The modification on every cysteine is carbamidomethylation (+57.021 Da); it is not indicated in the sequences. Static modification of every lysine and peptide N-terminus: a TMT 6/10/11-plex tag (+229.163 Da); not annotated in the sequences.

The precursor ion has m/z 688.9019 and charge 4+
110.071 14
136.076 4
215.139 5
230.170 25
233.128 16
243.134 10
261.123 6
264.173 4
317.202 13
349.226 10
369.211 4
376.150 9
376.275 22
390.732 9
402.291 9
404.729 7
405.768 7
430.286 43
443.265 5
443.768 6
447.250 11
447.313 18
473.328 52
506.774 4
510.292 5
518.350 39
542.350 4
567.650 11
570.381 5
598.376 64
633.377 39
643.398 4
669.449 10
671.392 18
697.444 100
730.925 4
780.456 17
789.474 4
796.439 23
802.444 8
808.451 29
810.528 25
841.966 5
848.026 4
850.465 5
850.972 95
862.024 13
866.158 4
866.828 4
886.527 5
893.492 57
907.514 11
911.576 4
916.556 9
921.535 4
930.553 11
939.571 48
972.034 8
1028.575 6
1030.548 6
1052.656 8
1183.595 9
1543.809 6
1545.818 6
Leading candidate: SIPAVLEIPSKEHPYDAAK
Certainty: 0.99
Other candidates: none
Modifications: only the fixed ones | Elemental formula: C118[13C]12H209N26[15N]3O35 | Calculated mass: 2751.5780 Da | Precursor mass error: +0.2 ppm | Explained intensity: 82% | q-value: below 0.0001 | Source protein: V-type proton ATPase subunit F (Atp6v1f, Q9D1K2) | Organism: Mus musculus | Residues whose order the peaks leave open: P3-A4, S10-E12
Peak identities: 110.071: Imm-H, 136.076: Imm-Y, 215.139: internal LE-CO, 230.170: intact tag, 233.128: internal PY-CO, 243.134: internal LE, 261.123: internal PY, 317.202: b1, 376.150: internal PYD, 376.275: y1, 402.291: a2, 430.286: b2, 447.250: y6²⁺, 447.313: y2, 506.774: y7-H2O²⁺, 510.292: internal PAVLE, 518.350: y3, 542.350: internal PSK, 567.650: y11³⁺, 570.381: a4, 598.376: b4, 633.377: y4, 669.449: a5, 671.392: internal PSKE, 697.444: b5, 796.439: y5, 802.444: y10²⁺, 808.451: internal PSKEH, 810.528: b6, 841.966: y11-H2O²⁺, 850.972: y11²⁺, 862.024: b12²⁺, 893.492: y6, 907.514: y12²⁺, 911.576: a7, 930.553: b13²⁺, 939.571: b7, 972.034: y13²⁺, 1028.575: y14²⁺, 1030.548: y7, 1052.656: b8

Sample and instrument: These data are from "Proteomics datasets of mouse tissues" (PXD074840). The sample was taken from Mus musculus. Sample conditions: strain: C57BL/6N; sex: male and female mixed in TMT set. Digested with trypsin. Tandem mass spectra were obtained on Orbitrap Exploris 240 by means of HCD fragmentation.